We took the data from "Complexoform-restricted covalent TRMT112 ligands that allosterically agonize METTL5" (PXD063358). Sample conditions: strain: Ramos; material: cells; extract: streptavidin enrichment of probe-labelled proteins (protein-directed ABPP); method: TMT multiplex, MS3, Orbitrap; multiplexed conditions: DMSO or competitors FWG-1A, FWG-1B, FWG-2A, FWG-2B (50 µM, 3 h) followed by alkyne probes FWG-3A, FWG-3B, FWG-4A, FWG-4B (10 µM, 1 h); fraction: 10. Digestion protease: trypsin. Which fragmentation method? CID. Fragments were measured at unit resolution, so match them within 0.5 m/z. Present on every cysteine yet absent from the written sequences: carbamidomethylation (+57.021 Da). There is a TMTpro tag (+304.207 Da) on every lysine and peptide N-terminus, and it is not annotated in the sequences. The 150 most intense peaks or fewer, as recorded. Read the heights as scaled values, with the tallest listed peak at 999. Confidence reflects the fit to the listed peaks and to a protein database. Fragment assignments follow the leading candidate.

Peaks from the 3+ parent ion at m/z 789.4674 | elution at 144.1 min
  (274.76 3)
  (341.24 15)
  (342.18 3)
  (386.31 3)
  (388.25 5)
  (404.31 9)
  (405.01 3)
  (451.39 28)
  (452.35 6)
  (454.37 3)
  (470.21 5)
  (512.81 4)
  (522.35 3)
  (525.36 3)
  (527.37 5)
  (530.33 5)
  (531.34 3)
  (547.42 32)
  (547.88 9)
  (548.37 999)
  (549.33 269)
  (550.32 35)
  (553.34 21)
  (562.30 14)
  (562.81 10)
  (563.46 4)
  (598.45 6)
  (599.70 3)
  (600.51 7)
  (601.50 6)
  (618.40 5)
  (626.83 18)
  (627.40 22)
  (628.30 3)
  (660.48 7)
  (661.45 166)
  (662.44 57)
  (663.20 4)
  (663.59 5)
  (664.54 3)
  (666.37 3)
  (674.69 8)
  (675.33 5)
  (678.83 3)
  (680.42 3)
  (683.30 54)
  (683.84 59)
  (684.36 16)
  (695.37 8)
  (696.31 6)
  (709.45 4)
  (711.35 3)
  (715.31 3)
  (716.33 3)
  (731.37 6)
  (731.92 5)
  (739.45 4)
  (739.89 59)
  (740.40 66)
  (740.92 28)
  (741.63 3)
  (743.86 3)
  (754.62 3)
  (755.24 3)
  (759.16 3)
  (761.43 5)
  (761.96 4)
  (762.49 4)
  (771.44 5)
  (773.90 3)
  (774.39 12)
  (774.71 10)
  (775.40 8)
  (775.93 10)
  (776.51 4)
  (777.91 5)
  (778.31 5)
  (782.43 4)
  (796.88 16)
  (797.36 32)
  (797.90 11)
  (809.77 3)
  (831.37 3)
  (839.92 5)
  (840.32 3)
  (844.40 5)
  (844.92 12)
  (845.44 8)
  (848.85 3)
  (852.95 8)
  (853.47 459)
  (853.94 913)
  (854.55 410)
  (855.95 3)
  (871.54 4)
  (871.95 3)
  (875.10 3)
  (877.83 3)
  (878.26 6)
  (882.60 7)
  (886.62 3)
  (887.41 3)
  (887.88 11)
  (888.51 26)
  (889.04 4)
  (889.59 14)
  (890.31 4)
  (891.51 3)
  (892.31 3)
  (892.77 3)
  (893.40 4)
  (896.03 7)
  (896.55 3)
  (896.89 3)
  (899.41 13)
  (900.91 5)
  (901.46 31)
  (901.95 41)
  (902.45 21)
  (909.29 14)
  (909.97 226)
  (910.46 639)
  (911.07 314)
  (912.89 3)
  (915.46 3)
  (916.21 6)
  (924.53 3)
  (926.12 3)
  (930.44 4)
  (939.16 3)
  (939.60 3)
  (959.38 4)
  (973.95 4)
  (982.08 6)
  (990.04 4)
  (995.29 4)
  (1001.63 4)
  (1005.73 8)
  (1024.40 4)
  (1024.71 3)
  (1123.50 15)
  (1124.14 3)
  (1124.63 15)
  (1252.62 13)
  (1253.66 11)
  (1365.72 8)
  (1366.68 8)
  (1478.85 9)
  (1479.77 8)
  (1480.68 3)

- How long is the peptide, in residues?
  It has 16 residues.

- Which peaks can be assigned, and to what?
  y1 (451.39), y1 isotope (452.35), y2 or b3 (548.37), b8-H2O(2+) (553.34), y3 (661.45), y3 isotope (662.44), b10(2+) (683.84), b11(2+) (740.40), b13(2+) (853.94), y5 (888.51), b14(2+) or y13(2+) (909.97)

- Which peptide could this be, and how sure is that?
  1) VGSFSQNVELLNLLPK | high

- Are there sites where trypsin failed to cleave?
  Zero.

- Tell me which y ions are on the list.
  y1, y3 and y5.

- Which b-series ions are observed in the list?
  b10, b11 and b13.

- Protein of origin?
  Caspase-2 (CASP2, P42575), residues 78 to 93.